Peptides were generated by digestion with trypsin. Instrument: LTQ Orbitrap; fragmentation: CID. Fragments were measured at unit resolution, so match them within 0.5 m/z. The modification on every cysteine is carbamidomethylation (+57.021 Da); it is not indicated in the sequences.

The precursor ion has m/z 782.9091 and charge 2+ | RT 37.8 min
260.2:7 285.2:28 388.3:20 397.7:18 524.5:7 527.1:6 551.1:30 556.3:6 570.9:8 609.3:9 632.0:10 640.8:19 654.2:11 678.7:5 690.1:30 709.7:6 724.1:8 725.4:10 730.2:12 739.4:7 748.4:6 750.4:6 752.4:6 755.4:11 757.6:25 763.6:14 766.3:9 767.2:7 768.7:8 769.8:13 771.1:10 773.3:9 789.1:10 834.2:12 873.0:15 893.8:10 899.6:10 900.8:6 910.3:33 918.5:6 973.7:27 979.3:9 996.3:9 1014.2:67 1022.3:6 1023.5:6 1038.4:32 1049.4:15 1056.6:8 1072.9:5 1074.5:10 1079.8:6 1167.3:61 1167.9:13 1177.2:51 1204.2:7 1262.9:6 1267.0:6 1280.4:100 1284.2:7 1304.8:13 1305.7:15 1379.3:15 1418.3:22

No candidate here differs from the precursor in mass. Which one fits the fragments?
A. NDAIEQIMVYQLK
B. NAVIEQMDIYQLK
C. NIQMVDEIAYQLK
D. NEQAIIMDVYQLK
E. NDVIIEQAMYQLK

Choose B, NAVIEQMDIYQLK.

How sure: 99%
Peak assignments: y2 +LK at 260.2, y3 +Q at 388.3, y4 +Y at 551.1, y7 +MDI at 910.3, y8 +Q at 1038.4, y9 +E at 1167.3, y10 +I at 1280.4, y10^2 at 640.8, y11 +V at 1379.3, y11^2 at 690.1, b3 +NAV at 285.2, b5 +IE at 527.1, b9 at 1014.2, b10 +Y at 1177.2, b12 +QL at 1418.3, b9-18 at 996.3